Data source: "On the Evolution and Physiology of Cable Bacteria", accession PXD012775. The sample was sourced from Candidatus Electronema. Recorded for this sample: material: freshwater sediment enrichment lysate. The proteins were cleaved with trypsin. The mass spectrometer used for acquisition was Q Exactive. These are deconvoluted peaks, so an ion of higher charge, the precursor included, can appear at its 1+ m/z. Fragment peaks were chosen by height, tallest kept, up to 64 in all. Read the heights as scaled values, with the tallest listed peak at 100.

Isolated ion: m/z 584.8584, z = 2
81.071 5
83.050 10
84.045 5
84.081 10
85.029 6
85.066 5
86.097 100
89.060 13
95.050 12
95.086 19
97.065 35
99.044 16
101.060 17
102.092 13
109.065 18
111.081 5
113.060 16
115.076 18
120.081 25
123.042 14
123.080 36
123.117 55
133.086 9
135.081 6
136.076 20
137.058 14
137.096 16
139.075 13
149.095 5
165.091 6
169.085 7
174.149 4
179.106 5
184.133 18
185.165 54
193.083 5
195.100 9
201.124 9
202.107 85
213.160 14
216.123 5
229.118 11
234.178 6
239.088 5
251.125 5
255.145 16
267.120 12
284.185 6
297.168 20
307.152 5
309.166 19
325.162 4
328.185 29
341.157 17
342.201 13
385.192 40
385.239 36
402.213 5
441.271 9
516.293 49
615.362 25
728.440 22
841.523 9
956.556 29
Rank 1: VLDLLVPFPR
Chance of being right: 99%
Modifications: none; Calculated mass: 1167.7016 Da; Precursor error: +0.6 ppm; Bond coverage: 5 of 9; Stretches of unproven order: V1-L2, P7-R10
Fragment ions:
mz,ion
86.10,imm. L/I
185.17,a2
516.29,y4
956.56,y8
328.19,b3
615.36,y5
120.08,imm. F
728.44,y6
255.15,y2-17
213.16,b2
342.20,LDL internal
441.27,b4
841.52,y7
402.21,y3-17